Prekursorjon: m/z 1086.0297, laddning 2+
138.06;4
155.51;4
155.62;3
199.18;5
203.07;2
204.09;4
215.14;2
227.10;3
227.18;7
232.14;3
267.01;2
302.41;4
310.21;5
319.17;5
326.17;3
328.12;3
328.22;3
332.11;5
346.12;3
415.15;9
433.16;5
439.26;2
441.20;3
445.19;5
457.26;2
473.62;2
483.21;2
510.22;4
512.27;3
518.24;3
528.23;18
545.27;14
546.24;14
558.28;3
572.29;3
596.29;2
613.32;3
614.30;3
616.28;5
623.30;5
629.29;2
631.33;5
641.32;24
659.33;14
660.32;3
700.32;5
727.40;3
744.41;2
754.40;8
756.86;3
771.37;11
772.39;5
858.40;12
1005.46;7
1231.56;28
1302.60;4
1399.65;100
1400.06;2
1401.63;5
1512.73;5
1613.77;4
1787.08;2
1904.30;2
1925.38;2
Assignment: ILSDETLPAPEFSPEPESGR
Confidence in the match: 0.99
Error: +0.9 ppm
Matched intensity: 69%
Bonds covered: 12 of 19
From protein: Alpha-1B-glycoprotein (A1BG, P04217)
Species: Homo sapiens
Observed mass: 2170.045 Da
Termini: one end was not made by the enzyme
Residues whose order the peaks leave open: S3-E5, P10-E11, P14-E15, P16-E17, G19-R20
Identified fragments: a2 199.18; int(SD) 203.07; int(TL) 215.14; int(PE) 227.10; b2 227.18; y2 232.14; y3 319.17; int(DET-H2O) 328.12; int(SDE) 332.11; int(DET) 346.12; int(SDET) 433.16; int(LSDE) 445.19; y5 545.27; b5 558.28; y11++ 616.28; int(PAPEFS) 629.29; a6 631.33; b6-H2O 641.32; b6 659.33; y13++ 700.32; b7-H2O 754.40; y14++ 756.86; y7 771.37; y8 858.40; y9 1005.46; y11 1231.56; y12 1302.60; y13 1399.65; y14 1512.73; y15 1613.77

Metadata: The sample analysed here came from Homo sapiens. Conditions of this sample: material: synovial fluid; clinical group: knee osteoarthritis. Proteins were cut into peptides with trypsin. Instrument and fragmentation method: Q Exactive HF-X, HCD.